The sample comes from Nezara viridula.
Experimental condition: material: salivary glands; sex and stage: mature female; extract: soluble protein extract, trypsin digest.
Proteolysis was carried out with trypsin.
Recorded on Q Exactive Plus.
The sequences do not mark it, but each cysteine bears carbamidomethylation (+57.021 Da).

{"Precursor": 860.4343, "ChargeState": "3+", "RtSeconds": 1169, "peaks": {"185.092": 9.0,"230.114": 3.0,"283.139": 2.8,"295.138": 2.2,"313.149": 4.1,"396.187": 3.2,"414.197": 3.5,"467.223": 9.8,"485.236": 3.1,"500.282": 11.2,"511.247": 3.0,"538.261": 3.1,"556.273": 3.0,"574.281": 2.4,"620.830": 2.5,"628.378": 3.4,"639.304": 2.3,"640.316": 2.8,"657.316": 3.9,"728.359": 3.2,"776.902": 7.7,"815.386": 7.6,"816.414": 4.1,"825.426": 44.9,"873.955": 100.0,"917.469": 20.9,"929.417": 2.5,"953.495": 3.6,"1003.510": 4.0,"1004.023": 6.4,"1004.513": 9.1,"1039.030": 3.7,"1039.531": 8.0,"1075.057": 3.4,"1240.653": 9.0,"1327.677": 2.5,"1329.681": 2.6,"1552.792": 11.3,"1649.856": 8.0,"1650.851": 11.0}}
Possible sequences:
- GATTTAATASPPPQSPEGTEVKPVER (confidence 90%)
Mods: none | Mass error: -2.5 ppm | Explained intensity: 84% | Neutral mass: 2578.281 Da | Order taken from the database: G1-T3, T4-A6, T8-A9, P13-Q14, P16-V21, P23-R26
Ion assignments: 500.282 y4, 628.378 y5, 1240.653 y11, 620.830 y11²⁺, 1327.677 y12, 1552.792 y14, 776.902 y14²⁺, 1649.856 y15, 825.426 y15²⁺, 873.955 y16²⁺, 917.469 y17²⁺, 1003.510 y19²⁺, 1039.030 y20²⁺, 230.114 b3, 574.281 b7, 816.414 y15-H2O²⁺, 313.149 b4-H2O, 414.197 b5-H2O, 485.236 b6-H2O, 556.273 b7-H2O, 657.316 b8-H2O, 728.359 b9-H2O, 815.386 b10-H2O, 185.092 internal-SP, 1039.531 y20²⁺ M+1, 1650.851 y15 M+1